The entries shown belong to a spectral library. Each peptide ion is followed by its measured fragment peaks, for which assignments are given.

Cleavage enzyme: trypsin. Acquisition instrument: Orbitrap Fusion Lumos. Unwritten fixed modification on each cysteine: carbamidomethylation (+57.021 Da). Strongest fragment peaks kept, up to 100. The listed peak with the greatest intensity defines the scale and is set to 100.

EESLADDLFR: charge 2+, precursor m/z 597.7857
x = 102.055, rel = 6, label = a1
x = 120.081, rel = 3, label = immonium F
x = 129.066, rel = 2
x = 155.118, rel = 2
x = 157.134, rel = 1, label = LA-CO internal
x = 158.092, rel = 2, label = y1-NH3
x = 167.081, rel = 3
x = 168.065, rel = 2
x = 173.128, rel = 15, label = SL-CO internal
x = 175.119, rel = 13, label = y1
x = 185.128, rel = 1, label = LA internal
x = 195.076, rel = 6
x = 199.071, rel = 1, label = ES-H2O internal
x = 201.123, rel = 6, label = SL internal
x = 213.087, rel = 7
x = 217.079, rel = 1, label = ES internal
x = 223.071, rel = 2
x = 229.118, rel = 2, label = DL internal
x = 231.097, rel = 20, label = a2
x = 241.081, rel = 13, label = b2-H2O
x = 259.092, rel = 10, label = b2
x = 300.120, rel = 3
x = 302.097, rel = 4, label = ADD internal
x = 305.160, rel = 6, label = y2-NH3
x = 310.103, rel = 9
x = 312.154, rel = 2
x = 322.186, rel = 7, label = y2
x = 328.113, rel = 18, label = b3-H2O
x = 344.143, rel = 2, label = DDL internal
x = 346.124, rel = 4, label = b3
x = 377.181, rel = 1
x = 387.187, rel = 2, label = SLAD internal
x = 395.191, rel = 11
x = 413.203, rel = 8
x = 415.179, rel = 3, label = LADD internal
x = 418.243, rel = 2, label = y3-NH3
x = 423.186, rel = 4
x = 435.270, rel = 26, label = y3
x = 441.196, rel = 5, label = b4-H2O
x = 512.235, rel = 1, label = b5-H2O
x = 533.267, rel = 2, label = y9++
x = 550.297, rel = 30, label = y4
x = 556.239, rel = 1
x = 645.404, rel = 2
x = 648.305, rel = 3
x = 665.323, rel = 46, label = y5
x = 718.355, rel = 2, label = y6-H2O
x = 719.341, rel = 3, label = y6-NH3
x = 736.361, rel = 100, label = y6
x = 746.344, rel = 1
x = 766.445, rel = 2
x = 849.445, rel = 21, label = y7
x = 918.474, rel = 1, label = y8-H2O
x = 919.472, rel = 1, label = y8-H2O M+1
x = 936.476, rel = 56, label = y8
x = 966.561, rel = 1
x = 1047.501, rel = 1, label = y9-H2O
x = 1065.520, rel = 2, label = y9
x = 1242.504, rel = 1
Assignment confidence: firm, 99%

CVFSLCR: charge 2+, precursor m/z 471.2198
x = 110.071, rel = 1
x = 116.016, rel = 1
x = 120.081, rel = 7, label = immonium F
x = 129.102, rel = 1
x = 133.043, rel = 12, label = a1
x = 141.102, rel = 7
x = 158.092, rel = 1, label = y1-NH3
x = 161.038, rel = 3
x = 169.097, rel = 4
x = 175.119, rel = 6, label = y1
x = 187.090, rel = 6
x = 214.101, rel = 5
x = 215.084, rel = 12
x = 232.111, rel = 79, label = a2
x = 235.107, rel = 1, label = FS internal
x = 244.166, rel = 1
x = 260.106, rel = 12, label = b2
x = 274.119, rel = 2
x = 318.122, rel = 8, label = y2-NH3
x = 330.181, rel = 1
x = 335.149, rel = 4, label = y2
x = 407.176, rel = 1, label = b3
x = 431.206, rel = 3, label = y3-NH3
x = 448.233, rel = 6, label = y3
x = 452.260, rel = 2
x = 518.238, rel = 1, label = y4-NH3
x = 535.265, rel = 28, label = y4
x = 591.325, rel = 2
x = 664.323, rel = 3, label = y5-H2O
x = 665.307, rel = 5, label = y5-NH3
x = 682.333, rel = 100, label = y5
x = 781.401, rel = 9, label = y6
x = 795.411, rel = 1
x = 923.422, rel = 1
Assignment confidence: firm, 99%

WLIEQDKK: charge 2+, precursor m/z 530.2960
x = 101.071, rel = 3, label = immonium Q
x = 129.102, rel = 12, label = y1-H2O
x = 130.065, rel = 8
x = 130.086, rel = 3, label = y1-NH3
x = 132.081, rel = 8
x = 143.118, rel = 3
x = 144.081, rel = 1
x = 147.113, rel = 5, label = y1
x = 158.060, rel = 8
x = 159.091, rel = 39, label = immonium W
x = 170.060, rel = 11
x = 171.112, rel = 2
x = 175.119, rel = 1
x = 187.086, rel = 5
x = 198.127, rel = 2
x = 199.180, rel = 3, label = LI-CO internal
x = 200.105, rel = 1
x = 200.143, rel = 10
x = 210.128, rel = 1
x = 215.138, rel = 2
x = 226.119, rel = 3
x = 227.154, rel = 5
x = 227.176, rel = 2, label = LI internal
x = 240.097, rel = 2
x = 243.131, rel = 2
x = 243.149, rel = 4
x = 244.093, rel = 3, label = QD internal
x = 244.129, rel = 3, label = DK internal
x = 255.149, rel = 30
x = 257.197, rel = 3, label = y2-H2O
x = 271.144, rel = 3
x = 272.175, rel = 69, label = a2
x = 275.207, rel = 19, label = y2
x = 283.143, rel = 7
x = 300.170, rel = 27, label = b2
x = 337.150, rel = 1
x = 354.177, rel = 2
x = 355.123, rel = 2, label = EQD-H2O internal
x = 355.163, rel = 1
x = 368.233, rel = 2
x = 371.192, rel = 3, label = IEQ internal
x = 372.184, rel = 4
x = 373.133, rel = 3, label = EQD internal
x = 389.251, rel = 2
x = 390.235, rel = 5, label = y3
x = 394.698, rel = 1
x = 413.259, rel = 1, label = b3
x = 483.210, rel = 2
x = 486.218, rel = 6, label = IEQD internal
x = 497.280, rel = 1
x = 500.284, rel = 3, label = y4-H2O
x = 501.274, rel = 3
x = 518.293, rel = 8, label = y4
x = 542.300, rel = 1, label = b4
x = 559.356, rel = 3
x = 596.301, rel = 1
x = 599.306, rel = 2
x = 612.303, rel = 1
x = 614.313, rel = 4
x = 629.323, rel = 7, label = y5-H2O
x = 632.323, rel = 3
x = 646.388, rel = 3
x = 647.334, rel = 24, label = y5
x = 659.334, rel = 3
x = 727.398, rel = 1
x = 742.406, rel = 8, label = y6-H2O
x = 760.419, rel = 100, label = y6
x = 770.397, rel = 1
x = 772.420, rel = 7
x = 788.395, rel = 2
x = 853.450, rel = 1
x = 855.485, rel = 2, label = y7-H2O
x = 870.476, rel = 4
x = 871.462, rel = 3
x = 873.503, rel = 38, label = y7
x = 885.504, rel = 8
x = 888.488, rel = 4
x = 901.475, rel = 5
x = 911.478, rel = 5
x = 959.530, rel = 2
x = 1014.562, rel = 5
x = 1024.539, rel = 2
x = 1042.555, rel = 20
x = 1059.582, rel = 12, label = prec
Assignment confidence: firm, 99%

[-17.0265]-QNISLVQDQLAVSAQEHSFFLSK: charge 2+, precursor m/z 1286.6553
x = 109.392, rel = 3
x = 110.052, rel = 3
x = 130.397, rel = 3
x = 132.678, rel = 4
x = 133.349, rel = 3
x = 135.794, rel = 3
x = 143.799, rel = 4
x = 183.110, rel = 7
x = 221.618, rel = 5
x = 226.082, rel = 4, label = b2
x = 234.145, rel = 12, label = y2
x = 244.092, rel = 8, label = QD internal
x = 272.410, rel = 5
x = 294.144, rel = 7
x = 295.147, rel = 7
x = 311.171, rel = 17, label = a3
x = 339.165, rel = 27, label = b3
x = 343.162, rel = 7, label = VQD internal
x = 354.142, rel = 5, label = EHS internal
x = 355.126, rel = 7
x = 372.154, rel = 10
x = 391.164, rel = 6
x = 408.186, rel = 100, label = b4-H2O
x = 426.196, rel = 52, label = b4
x = 430.208, rel = 7
x = 487.227, rel = 5
x = 493.278, rel = 11
x = 494.295, rel = 10, label = y4
x = 519.230, rel = 6, label = HSFF internal
x = 521.271, rel = 59, label = b5-H2O
x = 525.259, rel = 6
x = 539.280, rel = 24, label = b5
x = 556.281, rel = 7
x = 584.304, rel = 6
x = 607.343, rel = 6
x = 638.348, rel = 27, label = b6
x = 641.357, rel = 7, label = y5
x = 657.414, rel = 6
x = 699.167, rel = 6
x = 728.394, rel = 17, label = y6
x = 769.330, rel = 6
x = 810.373, rel = 6
x = 865.450, rel = 13, label = y7
x = 866.466, rel = 8
x = 913.066, rel = 5
x = 934.393, rel = 8
x = 1122.573, rel = 9, label = b10
x = 1123.536, rel = 6
x = 1194.602, rel = 6
x = 1280.635, rel = 24, label = y11
x = 1379.703, rel = 10, label = b13
x = 1380.689, rel = 10
x = 1450.728, rel = 16, label = b14
x = 1451.766, rel = 9
Assignment confidence: firm, 99%

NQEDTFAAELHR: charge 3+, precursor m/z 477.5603
x = 101.070, rel = 2, label = immonium Q
x = 102.054, rel = 6, label = immonium E
x = 110.071, rel = 6, label = immonium H
x = 115.050, rel = 3
x = 115.086, rel = 4, label = AA-CO internal
x = 120.080, rel = 46, label = immonium F
x = 129.101, rel = 2
x = 132.076, rel = 21
x = 133.060, rel = 2
x = 136.076, rel = 8
x = 143.081, rel = 2, label = AA internal
x = 147.113, rel = 2
x = 156.592, rel = 3, label = y2++
x = 167.044, rel = 2
x = 167.092, rel = 2
x = 173.091, rel = 4, label = AE-CO internal
x = 175.118, rel = 26, label = y1
x = 177.103, rel = 2
x = 181.061, rel = 3
x = 184.071, rel = 5
x = 187.107, rel = 4
x = 189.086, rel = 3, label = DT-CO internal
x = 191.118, rel = 4, label = FA-CO internal
x = 199.070, rel = 3, label = DT-H2O internal
x = 201.087, rel = 4, label = AE internal
x = 201.123, rel = 2
x = 209.056, rel = 8
x = 213.134, rel = 4, label = y3++
x = 215.101, rel = 4
x = 217.082, rel = 5, label = DT internal
x = 219.112, rel = 3, label = FA internal
x = 221.127, rel = 10, label = TF-CO internal
x = 226.082, rel = 13, label = b2-NH3
x = 227.064, rel = 4, label = ED-H2O internal
x = 241.081, rel = 3
x = 243.108, rel = 11, label = b2
x = 245.076, rel = 4, label = ED internal
x = 247.073, rel = 2
x = 249.122, rel = 3, label = TF internal
x = 277.656, rel = 4, label = y4++
x = 279.060, rel = 4
x = 292.093, rel = 3
x = 295.151, rel = 2, label = y2-NH3
x = 296.087, rel = 6
x = 310.103, rel = 6
x = 312.177, rel = 25, label = y2
x = 318.143, rel = 3
x = 328.113, rel = 6
x = 338.098, rel = 5
x = 346.132, rel = 8
x = 356.109, rel = 2
x = 363.679, rel = 6
x = 372.150, rel = 3, label = b3
x = 378.165, rel = 3
x = 425.261, rel = 38, label = y3
x = 439.145, rel = 5
x = 440.861, rel = 3
x = 447.185, rel = 3
x = 452.141, rel = 3
x = 457.161, rel = 3
x = 468.728, rel = 4
x = 475.182, rel = 4
x = 487.180, rel = 3, label = b4
x = 532.276, rel = 4
x = 535.180, rel = 5
x = 536.294, rel = 13, label = y4-H2O
x = 537.275, rel = 2, label = y4-NH3
x = 553.192, rel = 9
x = 554.303, rel = 51, label = y4
x = 570.214, rel = 4, label = b5-H2O
x = 588.226, rel = 5, label = b5
x = 608.318, rel = 3, label = y5-NH3
x = 625.340, rel = 100, label = y5
x = 678.363, rel = 3, label = y6-H2O
x = 682.238, rel = 3
x = 696.377, rel = 97, label = y6
x = 700.257, rel = 3
x = 701.246, rel = 3
x = 708.397, rel = 3
x = 726.365, rel = 3
x = 771.291, rel = 2
x = 772.287, rel = 4
x = 843.448, rel = 43, label = y7
x = 944.491, rel = 12, label = y8
x = 1059.520, rel = 11, label = y9
Assignment confidence: firm, 99%

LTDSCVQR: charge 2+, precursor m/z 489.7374
x = 101.071, rel = 2, label = immonium Q
x = 110.071, rel = 7
x = 112.087, rel = 3, label = immonium R-NH3
x = 125.107, rel = 4
x = 127.086, rel = 6
x = 129.102, rel = 9
x = 129.111, rel = 2
x = 130.085, rel = 3
x = 133.014, rel = 1
x = 133.524, rel = 1
x = 142.122, rel = 13
x = 147.112, rel = 5
x = 152.106, rel = 7
x = 155.118, rel = 2
x = 156.075, rel = 2
x = 158.092, rel = 3, label = y1-NH3
x = 159.112, rel = 6
x = 169.133, rel = 5
x = 171.076, rel = 3
x = 175.089, rel = 5
x = 175.119, rel = 25, label = y1
x = 187.127, rel = 3
x = 187.144, rel = 30, label = a2
x = 197.128, rel = 5, label = b2-H2O
x = 210.823, rel = 2
x = 215.138, rel = 15, label = b2
x = 217.083, rel = 3, label = TD internal
x = 248.161, rel = 2
x = 264.142, rel = 3
x = 266.161, rel = 2
x = 286.149, rel = 6, label = y2-NH3
x = 288.202, rel = 19
x = 303.176, rel = 6, label = y2
x = 306.159, rel = 9
x = 312.154, rel = 4, label = b3-H2O
x = 338.202, rel = 2
x = 338.702, rel = 4
x = 363.095, rel = 3, label = DSC internal
x = 402.244, rel = 8, label = y3
x = 424.685, rel = 2, label = y7-NH3++
x = 448.733, rel = 3
x = 472.213, rel = 3
x = 481.236, rel = 5
x = 533.297, rel = 2
x = 562.278, rel = 12, label = y4
x = 648.324, rel = 4
x = 649.307, rel = 59, label = y5
x = 746.310, rel = 2
x = 747.312, rel = 5, label = y6-NH3
x = 759.348, rel = 3
x = 764.333, rel = 100, label = y6
x = 774.395, rel = 3
x = 824.381, rel = 3
x = 847.364, rel = 8, label = y7-H2O
x = 865.381, rel = 64, label = y7
x = 875.365, rel = 7
x = 977.518, rel = 43
Assignment confidence: firm, 99%